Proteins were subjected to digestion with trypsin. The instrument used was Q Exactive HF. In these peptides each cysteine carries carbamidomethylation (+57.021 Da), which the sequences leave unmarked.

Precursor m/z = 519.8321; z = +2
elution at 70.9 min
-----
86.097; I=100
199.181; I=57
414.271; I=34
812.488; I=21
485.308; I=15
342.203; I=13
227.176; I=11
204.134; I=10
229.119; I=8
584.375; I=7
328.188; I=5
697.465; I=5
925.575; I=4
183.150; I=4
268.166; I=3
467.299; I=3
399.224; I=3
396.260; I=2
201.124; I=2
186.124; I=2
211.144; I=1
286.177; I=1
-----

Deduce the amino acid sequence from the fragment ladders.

The precursor m/z of 519.8321 at charge 2+ translates to a neutral mass of 1037.650 Da.

From a start of water plus a proton (19.018), the y ions read from the C-terminal end:
y2 204.134: +185.116 = maybe G + K; order not shown
y4 414.271: +210.137 = maybe L/I + P; order not shown
y5 485.308: +71.037 = A
y6 584.375: +99.067 = V
y7 697.465: +113.090 = L/I
y8 812.488: +115.023 = D
y9 925.575: +113.087 = L/I
Gap between the last y ion and the whole peptide (MH+): 113.08 = L/I

The b series goes from the N-terminus, and its starting value is a proton (1.007):
b2 227.176: +226.169 = possibly L/I + L/I
b3 342.203: +115.027 = D

Result: LLDLVA[gap 210.137][gap 185.116], incomplete where a mass is shown. Each L may be isoleucine.

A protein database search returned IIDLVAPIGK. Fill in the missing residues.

The gap of 210.137 is PI, calculated 210.137.
The gap of 185.116 is GK, calculated 185.116.
Total: 1037.648 Da calculated, 1037.650 Da from the precursor.

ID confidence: 99%
Fragment annotation:
86.097: Imm-L/I
183.150: PI-CO internal
186.124: y(2)-H2O
199.181: a(2)
201.124: ID-CO internal
204.134: y(2)
211.144: PI internal
227.176: b(2)
229.119: ID internal
268.166: VAP internal
328.188: DLV internal
342.203: b(3)
396.260: y(4)-H2O
399.224: DLVA internal
414.271: y(4)
485.308: y(5)
584.375: y(6)
697.465: y(7)
812.488: y(8)
925.575: y(9)